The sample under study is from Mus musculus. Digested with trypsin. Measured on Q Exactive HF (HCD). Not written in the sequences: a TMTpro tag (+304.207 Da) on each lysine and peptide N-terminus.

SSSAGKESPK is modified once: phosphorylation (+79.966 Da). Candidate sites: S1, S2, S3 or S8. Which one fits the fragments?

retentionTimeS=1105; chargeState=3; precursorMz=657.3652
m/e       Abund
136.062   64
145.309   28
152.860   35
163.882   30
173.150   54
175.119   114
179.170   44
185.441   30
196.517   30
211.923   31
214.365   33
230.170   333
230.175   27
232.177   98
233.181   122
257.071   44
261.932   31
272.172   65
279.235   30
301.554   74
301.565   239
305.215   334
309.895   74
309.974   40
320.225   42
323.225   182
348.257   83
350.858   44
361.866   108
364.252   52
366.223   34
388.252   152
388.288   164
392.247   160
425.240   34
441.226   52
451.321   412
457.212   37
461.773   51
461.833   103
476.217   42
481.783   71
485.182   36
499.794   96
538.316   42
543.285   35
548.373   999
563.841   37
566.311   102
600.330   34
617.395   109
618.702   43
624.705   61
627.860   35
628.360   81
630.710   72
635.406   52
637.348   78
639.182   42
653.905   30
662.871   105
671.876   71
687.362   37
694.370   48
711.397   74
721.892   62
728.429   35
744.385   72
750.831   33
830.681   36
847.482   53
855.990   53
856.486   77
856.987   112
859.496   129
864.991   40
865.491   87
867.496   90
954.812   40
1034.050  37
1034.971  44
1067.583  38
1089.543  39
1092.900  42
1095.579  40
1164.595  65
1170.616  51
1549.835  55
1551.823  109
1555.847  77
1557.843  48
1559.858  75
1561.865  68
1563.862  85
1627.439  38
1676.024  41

b3 at 566.311, b7^2+ at 628.360 and b4 at 637.348 can be matched with the modification on S8, but not with it on S3. Evidence: b3 at 566.311, b7^2+ at 628.360 and b4 at 637.348. Fits S8. Does not fit S2. Compatible with b1 at 392.247, b3 at 566.311 and b7^2+ at 628.360: S8. Not compatible: S1. Localized to S8: SSSAGKES[Phospho]PK.

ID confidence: 0.99
Fragment ions: 305.215 -> whole tag, 364.252 -> a1, 392.247 -> b1, 451.321 -> y1, 538.316 -> a3, 548.373 -> y2, 563.841 -> b6^2+, 566.311 -> b3, 617.395 -> y3-98, 624.705 -> p-98^3+, 628.360 -> b7^2+, 637.348 -> b4, 653.905 -> y7-98^2+, 662.871 -> b8-98^2+, 694.370 -> b5, 711.397 -> b9-98^2+